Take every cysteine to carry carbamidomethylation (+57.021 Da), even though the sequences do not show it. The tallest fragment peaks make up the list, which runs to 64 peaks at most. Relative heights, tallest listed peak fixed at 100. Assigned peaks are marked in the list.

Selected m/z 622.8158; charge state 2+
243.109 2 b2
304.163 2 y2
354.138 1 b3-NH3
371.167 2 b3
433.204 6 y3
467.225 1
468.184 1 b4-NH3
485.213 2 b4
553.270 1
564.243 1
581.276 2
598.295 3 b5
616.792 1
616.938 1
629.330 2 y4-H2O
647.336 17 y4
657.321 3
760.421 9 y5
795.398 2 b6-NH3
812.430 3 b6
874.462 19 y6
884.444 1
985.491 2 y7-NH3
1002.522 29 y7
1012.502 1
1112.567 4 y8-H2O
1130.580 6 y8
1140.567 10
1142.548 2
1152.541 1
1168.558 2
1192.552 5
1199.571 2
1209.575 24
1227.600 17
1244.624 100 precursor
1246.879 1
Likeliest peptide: NQQNIK[+86.0368]EER, fairly high, 90%
Modified residues: hydroxyisobutyrylation on K6
Calculated monoisotopic mass: 1243.6157 Da
Explained intensity: 74%
From protein: Cingulin-like protein 1 (Cgnl1, Q6AW69)
Position in protein: 632-640
Organism: Mus musculus
Order taken from the database: E8-R9

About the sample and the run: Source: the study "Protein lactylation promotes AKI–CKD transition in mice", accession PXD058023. This sample is of Mus musculus origin. Recorded for this sample: material: kidney. The protease here was trypsin. Measured on timsTOF Pro. Peaks come from MaxQuant's processed lists, in which most multiply charged fragments are given as 1+.